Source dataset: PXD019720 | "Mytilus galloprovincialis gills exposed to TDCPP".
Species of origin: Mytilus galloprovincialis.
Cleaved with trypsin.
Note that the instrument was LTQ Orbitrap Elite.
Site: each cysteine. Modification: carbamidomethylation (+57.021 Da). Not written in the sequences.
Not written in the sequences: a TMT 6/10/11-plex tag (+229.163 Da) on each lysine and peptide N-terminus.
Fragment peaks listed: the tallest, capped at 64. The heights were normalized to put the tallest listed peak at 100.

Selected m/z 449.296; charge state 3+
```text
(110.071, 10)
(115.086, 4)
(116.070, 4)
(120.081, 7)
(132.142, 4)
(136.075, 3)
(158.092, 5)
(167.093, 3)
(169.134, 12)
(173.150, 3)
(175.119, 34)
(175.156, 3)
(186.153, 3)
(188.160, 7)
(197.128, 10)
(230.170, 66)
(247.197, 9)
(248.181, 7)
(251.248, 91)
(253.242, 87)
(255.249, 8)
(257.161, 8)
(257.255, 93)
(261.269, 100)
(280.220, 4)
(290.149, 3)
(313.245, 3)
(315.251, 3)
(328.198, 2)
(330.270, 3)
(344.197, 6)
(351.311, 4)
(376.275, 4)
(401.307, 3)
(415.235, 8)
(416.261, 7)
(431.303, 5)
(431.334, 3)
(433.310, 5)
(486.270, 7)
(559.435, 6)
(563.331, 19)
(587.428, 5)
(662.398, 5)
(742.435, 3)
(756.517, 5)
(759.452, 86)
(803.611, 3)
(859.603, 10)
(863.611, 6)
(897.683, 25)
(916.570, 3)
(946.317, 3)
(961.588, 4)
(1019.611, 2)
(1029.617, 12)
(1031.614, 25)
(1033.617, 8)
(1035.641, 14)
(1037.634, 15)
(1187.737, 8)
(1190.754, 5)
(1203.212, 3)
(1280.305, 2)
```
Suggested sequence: KPVFAAVR [99%]
Modified residues: only the fixed ones; Elemental formula: C58[13C]8H110N14[15N]2O13; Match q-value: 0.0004; Organism: Mytilus galloprovincialis; Neutral mass: 1344.866 Da; Residues whose order the peaks leave open: A5-V7
Fragment matches: 759.45 y7 | 230.17 whole tag | 175.12 y1 | 563.33 y5 | 257.16 y2-17 | 415.24 internal PVFA | 416.26 y4 | 120.08 imm. F | 486.27 internal PVFAA | 559.44 a1 | 344.20 internal PVF | 158.09 y1-17 | 662.40 y6 | 587.43 b1 | 290.15 internal FAA | 328.20 y3-17